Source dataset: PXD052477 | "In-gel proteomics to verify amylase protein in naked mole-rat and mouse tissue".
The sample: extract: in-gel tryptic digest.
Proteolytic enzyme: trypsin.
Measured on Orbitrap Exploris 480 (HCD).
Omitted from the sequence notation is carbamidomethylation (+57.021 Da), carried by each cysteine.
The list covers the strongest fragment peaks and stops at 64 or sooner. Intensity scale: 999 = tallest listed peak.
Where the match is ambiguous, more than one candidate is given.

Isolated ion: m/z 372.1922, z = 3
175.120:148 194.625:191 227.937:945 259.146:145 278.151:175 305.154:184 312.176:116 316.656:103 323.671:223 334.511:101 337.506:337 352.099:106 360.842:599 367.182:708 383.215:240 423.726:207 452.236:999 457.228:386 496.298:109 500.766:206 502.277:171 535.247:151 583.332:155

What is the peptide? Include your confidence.
NPGLSEEGRR
Reliability: confident
Not ruled out: n/a

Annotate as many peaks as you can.
175.120 -> y1; 194.625 -> y3^2; 259.146 -> y4^2; 323.671 -> y5^2; 367.182 -> y6^2; 423.726 -> y7^2; 452.236 -> y8^2; 500.766 -> y9^2

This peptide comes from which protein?
BH3-interacting domain death agonist (GW7_16358, G5BWN8, Heterocephalus glaber), residues 116 to 125; number of other genes with the same peptide: 1.

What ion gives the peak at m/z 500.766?
Identity of m/z 500.766: y9^2 - the last 9 residues (PGLSEEGRR), charge 2+.

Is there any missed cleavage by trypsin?
1: after R9.